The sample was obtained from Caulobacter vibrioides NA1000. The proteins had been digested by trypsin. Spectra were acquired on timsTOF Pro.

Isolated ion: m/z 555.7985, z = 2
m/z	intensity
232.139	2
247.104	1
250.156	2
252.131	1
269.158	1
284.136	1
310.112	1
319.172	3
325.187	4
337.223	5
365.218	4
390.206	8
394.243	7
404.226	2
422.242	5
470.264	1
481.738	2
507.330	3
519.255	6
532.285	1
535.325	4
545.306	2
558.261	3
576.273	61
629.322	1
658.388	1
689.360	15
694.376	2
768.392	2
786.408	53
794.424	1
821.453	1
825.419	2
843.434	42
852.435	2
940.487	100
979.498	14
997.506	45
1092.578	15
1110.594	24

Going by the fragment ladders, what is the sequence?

Precursor record: m/z 555.7985 | charge 2+ | neutral mass 1109.582 Da.

The y ions, taken from the C-terminus, build up from water plus a proton (19.018):
y2 232.139: +213.121 = a gap that could be G + R, or N + V
y3 319.172: +87.033 = S
y4 390.206: +71.034 = A
y5 519.255: +129.049 = E
y6 576.273: +57.018 = G
y7 689.360: +113.087 = L/I
y8 786.408: +97.048 = P
y9 843.434: +57.026 = G
y10 940.487: +97.053 = P
y11 997.506: +57.019 = G
Last y ion to whole peptide (MH+): 113.08 = L/I

b ions, from the N-terminus, starting at a proton (1.007):
b ion 325.187: +324.180 = a stretch of undetermined residues
b ion 422.242: +97.055 = P
b ion 535.325: +113.083 = L/I

Combined: LGPGPLGEAS<gap 213.121>. These steps give only the mass of each gap. Read L as L or I.

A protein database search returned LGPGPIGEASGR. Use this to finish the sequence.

213.121 = GR (calculated 213.123)
Its calculated mass is 1109.583 Da, and the precursor gives 1109.582.

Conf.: 0.95
What each peak is:
232.139 y2
250.156 b3-H2O
319.172 y3
325.187 b4
365.218 int(PGPI)
390.206 y4
394.243 a5
404.226 b5-H2O
422.242 b5
507.330 a6
519.255 y5
535.325 b6
558.261 y6-H2O
576.273 y6
689.360 y7
768.392 y8-H2O
786.408 y8
825.419 y9-H2O
843.434 y9
940.487 y10
979.498 y11-H2O
997.506 y11
1110.594 precursor